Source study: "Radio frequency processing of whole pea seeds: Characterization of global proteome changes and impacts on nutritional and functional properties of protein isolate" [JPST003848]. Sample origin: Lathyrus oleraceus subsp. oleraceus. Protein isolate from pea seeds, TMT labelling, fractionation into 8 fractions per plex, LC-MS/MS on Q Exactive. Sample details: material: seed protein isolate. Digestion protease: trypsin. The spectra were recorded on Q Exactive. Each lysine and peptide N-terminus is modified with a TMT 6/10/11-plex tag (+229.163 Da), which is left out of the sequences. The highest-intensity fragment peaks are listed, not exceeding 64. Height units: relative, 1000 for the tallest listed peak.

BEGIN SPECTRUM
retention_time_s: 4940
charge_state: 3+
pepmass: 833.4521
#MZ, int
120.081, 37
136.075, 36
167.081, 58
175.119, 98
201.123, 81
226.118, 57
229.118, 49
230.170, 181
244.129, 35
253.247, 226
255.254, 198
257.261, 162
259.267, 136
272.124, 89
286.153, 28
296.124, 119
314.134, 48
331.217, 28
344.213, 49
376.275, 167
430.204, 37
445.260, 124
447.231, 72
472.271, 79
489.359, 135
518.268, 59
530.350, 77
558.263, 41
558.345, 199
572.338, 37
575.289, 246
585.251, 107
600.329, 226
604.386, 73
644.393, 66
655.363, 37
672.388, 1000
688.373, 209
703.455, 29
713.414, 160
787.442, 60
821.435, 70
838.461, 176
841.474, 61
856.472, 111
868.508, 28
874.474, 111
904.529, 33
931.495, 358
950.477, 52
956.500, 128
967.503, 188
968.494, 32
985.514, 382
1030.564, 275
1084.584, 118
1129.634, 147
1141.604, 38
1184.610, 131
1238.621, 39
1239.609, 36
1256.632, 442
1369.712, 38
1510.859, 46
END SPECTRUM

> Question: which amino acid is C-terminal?
It is arginine (R).

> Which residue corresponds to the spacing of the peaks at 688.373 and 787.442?
Gap: 99.069 | Match: valine (V) | Residue mass: 99.068

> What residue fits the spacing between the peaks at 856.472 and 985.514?
The residue matching the gap of 129.042 is glutamate (E), residue mass 129.043.

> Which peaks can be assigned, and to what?
175.119: y1; 447.231: y4; 518.268: y5; 575.289: y6; 688.373: y7; 787.442: y8; 874.474: y9; 931.495: y10; 1030.564: y11; 1129.634: y12; 331.217: b1; 445.260: b2; 558.345: b3; 672.388: b4; 856.472: b6; 985.514: b7; 1084.584: b8; 1141.604: b9; 1256.632: b10; 1369.712: b11; 286.153: y2-NH3; 430.204: y4-NH3; 558.263: y6-NH3; 655.363: b4-NH3; 838.461: b6-H2O; 967.503: b7-H2O; 968.494: b7-NH3; 1238.621: b10-H2O; 1239.609: b10-NH3; 530.350: a3; 644.393: a4; 201.123: internal EV-CO; 226.118: internal VGS-H2O; 229.118: internal EV; 244.129: internal VGS; 272.124: internal VGD; 296.124: internal PSE-H2O; 314.134: internal PSE; 585.251: internal PSEVGD; 230.170: tag ion

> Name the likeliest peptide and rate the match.
TNLNPSEVGDIVVGSVLGAGSQR
Conf.: 0.99

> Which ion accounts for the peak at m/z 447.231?
The peak at m/z 447.231 is the ion y4, which here means the last 4 residues (GSQR), charge 1+.